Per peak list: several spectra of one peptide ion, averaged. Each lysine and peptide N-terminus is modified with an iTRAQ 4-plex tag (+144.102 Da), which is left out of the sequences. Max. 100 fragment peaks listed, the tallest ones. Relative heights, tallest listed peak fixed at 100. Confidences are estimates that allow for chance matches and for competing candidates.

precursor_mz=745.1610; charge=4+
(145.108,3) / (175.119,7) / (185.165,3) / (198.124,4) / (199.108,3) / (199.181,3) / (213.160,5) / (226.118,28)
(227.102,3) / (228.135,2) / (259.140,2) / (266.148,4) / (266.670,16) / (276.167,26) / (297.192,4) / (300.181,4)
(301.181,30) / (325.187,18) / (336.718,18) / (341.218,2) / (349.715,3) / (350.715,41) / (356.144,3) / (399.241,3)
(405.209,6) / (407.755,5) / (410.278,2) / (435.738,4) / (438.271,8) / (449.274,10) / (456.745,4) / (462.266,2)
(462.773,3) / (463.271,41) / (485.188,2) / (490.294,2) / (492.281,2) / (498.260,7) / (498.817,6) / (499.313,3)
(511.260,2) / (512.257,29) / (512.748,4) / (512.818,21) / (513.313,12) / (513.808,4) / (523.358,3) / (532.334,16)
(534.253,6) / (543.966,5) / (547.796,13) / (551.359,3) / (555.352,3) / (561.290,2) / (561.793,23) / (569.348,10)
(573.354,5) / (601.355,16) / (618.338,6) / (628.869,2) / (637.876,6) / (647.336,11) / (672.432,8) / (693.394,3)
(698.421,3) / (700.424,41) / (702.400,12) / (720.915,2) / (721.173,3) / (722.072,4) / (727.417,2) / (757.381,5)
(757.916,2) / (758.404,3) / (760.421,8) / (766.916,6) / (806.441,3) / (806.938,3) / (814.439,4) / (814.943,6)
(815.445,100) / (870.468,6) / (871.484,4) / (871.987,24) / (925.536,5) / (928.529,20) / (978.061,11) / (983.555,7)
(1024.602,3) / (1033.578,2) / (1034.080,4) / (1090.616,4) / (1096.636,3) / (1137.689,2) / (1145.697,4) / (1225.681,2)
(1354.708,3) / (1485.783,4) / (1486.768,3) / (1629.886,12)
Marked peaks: [(175.12, "y1"), (276.17, "y2"), (405.21, "y3"), (534.25, "y4"), (647.34, "y5"), (760.42, "y6"), (1145.70, "y8"), (573.35, "y8²⁺"), (637.88, "y9²⁺"), (702.40, "y10²⁺"), (766.92, "y11²⁺"), (1629.89, "y12"), (815.45, "y12²⁺"), (543.97, "y12³⁺"), (871.99, "y13²⁺"), (928.53, "y14²⁺"), (978.06, "y15²⁺"), (1090.62, "y17²⁺"), (727.42, "y17³⁺"), (532.33, "b2"), (266.67, "b2²⁺"), (512.26, "b6²⁺"), (561.79, "b7²⁺"), (618.34, "b8²⁺"), (259.14, "y2-NH3"), (628.87, "y9-H2O²⁺"), (693.39, "y10-H2O²⁺"), (757.92, "y11-H2O²⁺"), (758.40, "y11-NH3²⁺"), (806.44, "y12-H2O²⁺"), (806.94, "y12-NH3²⁺"), (1033.58, "y16-NH3²⁺"), (601.36, "b3-H3PO4"), (301.18, "b3-H3PO4²⁺"), (700.42, "b4-H3PO4"), (350.72, "b4-H3PO4²⁺"), (399.24, "b5-H3PO4²⁺"), (925.54, "b6-H3PO4"), (463.27, "b6-H3PO4²⁺"), (1024.60, "b7-H3PO4"), (1137.69, "b8-H3PO4"), (569.35, "b8-H3PO4²⁺"), (185.17, "int VL-CO"), (198.12, "int PQ-CO"), (199.11, "int PE-CO"), (213.16, "int VL"), (226.12, "int PQ"), (227.10, "int PE"), (228.14, "int QV"), (325.19, "int VPQ"), (341.22, "int QVL"), (356.14, "int PEE"), (438.27, "int PQVL"), (485.19, "int PEEE"), (551.36, "int PQVLL"), (757.38, "int PEEEK"), (870.47, "int PEEEKL"), (145.11, "intact tag"), (871.48, "int PEEEKL 13C"), (1034.08, "y16-NH3²⁺ 13C")]
Peptide call: KDS[Phospho]VPQVLLPEEEKLIIEETR
Certainty: 99%
Calculated mass: 2976.6150 Da; Matched intensity: 77%

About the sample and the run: Organism(s): Mus musculus. Fragmentation mode: HCD.